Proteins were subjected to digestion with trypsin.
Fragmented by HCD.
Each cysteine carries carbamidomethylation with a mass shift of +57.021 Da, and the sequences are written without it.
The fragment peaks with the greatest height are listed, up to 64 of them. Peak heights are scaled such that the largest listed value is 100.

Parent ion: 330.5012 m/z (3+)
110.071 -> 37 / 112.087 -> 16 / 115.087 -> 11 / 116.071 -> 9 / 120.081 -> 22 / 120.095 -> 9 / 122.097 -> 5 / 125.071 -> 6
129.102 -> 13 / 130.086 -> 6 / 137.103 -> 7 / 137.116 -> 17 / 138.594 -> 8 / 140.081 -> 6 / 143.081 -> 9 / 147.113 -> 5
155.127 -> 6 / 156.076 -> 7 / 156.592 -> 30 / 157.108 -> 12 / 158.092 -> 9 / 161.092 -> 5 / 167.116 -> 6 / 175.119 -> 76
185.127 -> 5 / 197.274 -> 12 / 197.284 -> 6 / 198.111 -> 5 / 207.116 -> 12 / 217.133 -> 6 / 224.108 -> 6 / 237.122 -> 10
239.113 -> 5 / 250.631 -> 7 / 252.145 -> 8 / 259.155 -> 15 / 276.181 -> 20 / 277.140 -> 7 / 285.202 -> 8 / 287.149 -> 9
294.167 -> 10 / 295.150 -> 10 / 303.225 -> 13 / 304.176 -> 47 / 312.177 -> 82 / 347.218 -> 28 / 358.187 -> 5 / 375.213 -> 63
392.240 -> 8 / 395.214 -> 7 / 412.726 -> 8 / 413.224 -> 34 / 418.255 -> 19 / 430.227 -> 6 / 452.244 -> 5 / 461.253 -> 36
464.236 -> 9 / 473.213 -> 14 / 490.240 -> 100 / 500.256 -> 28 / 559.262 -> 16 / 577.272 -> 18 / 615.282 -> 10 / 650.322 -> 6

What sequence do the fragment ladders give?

In neutral form, the 3+ precursor at m/z 330.5012 has a mass of 988.482 Da.

Series: y; read from: C-terminus; start: water plus a proton (19.018):
y1 175.119: +156.101 = R
y2 312.177: +137.058 = H
y3 413.224: +101.047 = T
y4 500.256: +87.032 = S
y5 615.282: +115.026 = D
Whole peptide (MH+) minus the last y ion: 374.21 = a gap of unknown composition

b ions, from the N-terminus, starting at a proton (1.007):
b2 304.176: +303.169 = a gap (could be F + R, in either order)
b3 375.213: +71.037 = A
b4 490.240: +115.027 = D
b5 577.272: +87.032 = S
Difference between MH+ less water and the last b ion: 394.21 = a gap of unknown composition

That gives [303.169]ADSTHR; these steps do not settle the rest.

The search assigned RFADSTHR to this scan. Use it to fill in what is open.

303.169: RF, 303.170 by calculation
Total: 988.484 Da calculated, 988.482 Da from the precursor.

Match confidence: 99%
Fragment assignments:
  490.240 b4
  312.177 y2
  175.119 y1
  375.213 b3
  304.176 b2
  110.071 Imm-H
  413.224 y3
  156.592 y2(2+)
  347.218 a3
  500.256 y4
  120.081 Imm-F
  276.181 a2
  577.272 b5
  112.087 Imm-R-NH3
  559.262 b5-H2O
  473.213 b4-NH3
  157.108 y1-H2O
  207.116 y3(2+)
  294.167 y2-H2O
  295.150 y2-NH3
  615.282 y5
  287.149 b2-NH3
  158.092 y1-NH3
  395.214 y3-H2O
  250.631 y4(2+)
  239.113 internal TH
  198.111 y3-H2O(2+)
  358.187 b3-NH3